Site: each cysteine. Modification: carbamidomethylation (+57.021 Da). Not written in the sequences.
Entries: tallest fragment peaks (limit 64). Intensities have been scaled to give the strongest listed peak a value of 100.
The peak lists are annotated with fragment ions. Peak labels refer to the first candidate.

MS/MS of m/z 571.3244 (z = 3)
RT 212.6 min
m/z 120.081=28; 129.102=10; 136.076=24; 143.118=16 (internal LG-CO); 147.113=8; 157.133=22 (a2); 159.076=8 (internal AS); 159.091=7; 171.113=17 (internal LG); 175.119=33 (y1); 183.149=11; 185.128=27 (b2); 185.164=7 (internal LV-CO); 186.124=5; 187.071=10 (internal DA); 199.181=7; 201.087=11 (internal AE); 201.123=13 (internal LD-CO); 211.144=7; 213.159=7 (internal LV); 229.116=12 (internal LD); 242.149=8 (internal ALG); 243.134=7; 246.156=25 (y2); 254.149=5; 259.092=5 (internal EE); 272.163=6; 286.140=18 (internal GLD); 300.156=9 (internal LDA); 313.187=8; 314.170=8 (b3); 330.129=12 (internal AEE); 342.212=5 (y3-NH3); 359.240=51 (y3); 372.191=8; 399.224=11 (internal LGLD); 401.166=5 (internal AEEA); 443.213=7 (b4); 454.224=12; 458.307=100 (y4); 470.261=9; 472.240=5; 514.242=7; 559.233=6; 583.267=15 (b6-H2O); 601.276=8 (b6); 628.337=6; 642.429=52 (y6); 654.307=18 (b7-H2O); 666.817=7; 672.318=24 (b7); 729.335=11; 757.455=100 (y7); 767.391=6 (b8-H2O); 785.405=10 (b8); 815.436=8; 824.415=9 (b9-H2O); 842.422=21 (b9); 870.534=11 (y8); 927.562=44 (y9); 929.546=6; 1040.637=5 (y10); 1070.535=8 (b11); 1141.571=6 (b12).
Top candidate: LAEEASALGLDALVLAR [almost certain, 99%]
Chemical formula: C75H130N20O25 | Monoisotopic mass: 1710.9516 Da | Precursor error: -0.1 ppm | Intensity explained: 78% | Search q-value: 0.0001 | Observed mass: 1710.951 Da | Residues the ladder does not order: L1-A2, A5-S6

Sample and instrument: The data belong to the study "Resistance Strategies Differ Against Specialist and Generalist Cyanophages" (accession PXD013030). Conditions of this sample: organism: Synechococcus; treatment: uninfected. For digestion, trypsin was used. Peptides were fragmented with HCD and the spectra were recorded on Q Exactive.